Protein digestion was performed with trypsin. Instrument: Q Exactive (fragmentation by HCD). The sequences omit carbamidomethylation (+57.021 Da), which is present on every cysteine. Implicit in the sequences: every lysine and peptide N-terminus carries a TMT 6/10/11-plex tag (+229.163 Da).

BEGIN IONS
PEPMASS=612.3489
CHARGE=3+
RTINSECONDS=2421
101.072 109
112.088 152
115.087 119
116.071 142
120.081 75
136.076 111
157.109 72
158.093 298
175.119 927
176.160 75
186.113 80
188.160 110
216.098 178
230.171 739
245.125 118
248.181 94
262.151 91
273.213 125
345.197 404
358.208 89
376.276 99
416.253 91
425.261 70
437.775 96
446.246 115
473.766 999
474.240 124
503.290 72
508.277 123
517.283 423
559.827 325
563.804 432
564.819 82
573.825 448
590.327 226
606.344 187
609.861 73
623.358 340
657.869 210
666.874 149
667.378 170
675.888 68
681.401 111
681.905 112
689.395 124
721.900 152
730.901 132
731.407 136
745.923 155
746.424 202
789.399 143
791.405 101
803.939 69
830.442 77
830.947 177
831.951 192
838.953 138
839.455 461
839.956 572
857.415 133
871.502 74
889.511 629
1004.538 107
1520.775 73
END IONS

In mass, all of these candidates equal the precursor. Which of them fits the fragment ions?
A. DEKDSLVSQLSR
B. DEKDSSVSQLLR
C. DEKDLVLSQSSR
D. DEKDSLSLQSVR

The answer is A. b and y ions matched: 18 for A, 11 for B, 11 for C and 13 for D.

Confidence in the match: very high
Interpreted peaks: b4²⁺ 473.766 | y1 175.119 | whole tag 230.171 | y8 889.511 | b6²⁺ 573.825 | b5²⁺ 517.283 | b1 345.197 | b7²⁺ 623.358 | y1-NH3 158.093 | y5 590.327 | b8-H2O²⁺ 657.869 | y11²⁺+i 746.424 | prec-H2O³⁺ 606.344 | int(SQ) 216.098 | b8²⁺+i 667.378 | y11²⁺ 745.923 | immonium R-NH3 112.088 | b9-H2O²⁺ 721.900 | b8²⁺ 666.874 | b9²⁺+i 731.407 | b9²⁺ 730.901 | b2 474.240 | y6 689.395 | b5-H2O²⁺ 508.277 | y2-NH3 245.125 | a2 446.246 | y10²⁺+i 681.905 | y10²⁺ 681.401 | immonium Q 101.072 | y9 1004.538 | y2 262.151 | b3²⁺ 416.253 | y3-NH3 358.208 | b6-H2O²⁺ 564.819 | y8-H2O 871.502 | y4 503.290 | y1-H2O 157.109